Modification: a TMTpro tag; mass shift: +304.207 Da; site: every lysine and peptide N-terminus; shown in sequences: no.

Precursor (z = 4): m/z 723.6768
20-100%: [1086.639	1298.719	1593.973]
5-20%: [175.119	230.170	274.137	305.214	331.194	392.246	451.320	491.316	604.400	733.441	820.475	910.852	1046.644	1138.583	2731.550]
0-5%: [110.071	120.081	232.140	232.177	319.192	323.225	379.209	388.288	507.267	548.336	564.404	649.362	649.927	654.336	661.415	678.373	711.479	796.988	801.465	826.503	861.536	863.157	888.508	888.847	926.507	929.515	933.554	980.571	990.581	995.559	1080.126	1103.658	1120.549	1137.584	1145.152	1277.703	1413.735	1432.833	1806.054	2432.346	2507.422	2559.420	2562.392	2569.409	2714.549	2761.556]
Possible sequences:
1. SVLESLIKDPDKFQFGR, near certain, 99%
Modifications: only the fixed ones | Chemical formula: C114[13C]21H218N26[15N]6O36 | Error: +1.5 ppm | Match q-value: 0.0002 | Protein match: Unconventional myosin-Vb (Myo5b, P21271) | Protein positions: 728-744 | Organism: Mus musculus | Precursor neutral mass: 2890.678 Da
Annotation: 120.081 = immonium F, 175.119 = y_1, 232.140 = y_2, 305.214 = tag ion, 379.209 = y_3, 392.246 = b_1, 491.316 = b_2, 507.267 = y_4, 548.336 = int. KD, 604.400 = b_3, 654.336 = y_5, 733.441 = b_4, 820.475 = b_5, 933.554 = b_6, 1046.644 = b_7, 1080.126 = y_13²⁺, 1086.639 = y_6, 1298.719 = y_8, 1413.735 = y_9, 1593.973 = b_9, 1806.054 = b_11

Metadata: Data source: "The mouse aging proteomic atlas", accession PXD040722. Species: Mus musculus. Sample details: strain: C57BL/6J; genotype: wild type; mixed in run: ages 6, 15, 24 and 30 months. Digest: trypsin. Analysis was carried out on Orbitrap Fusion Lumos.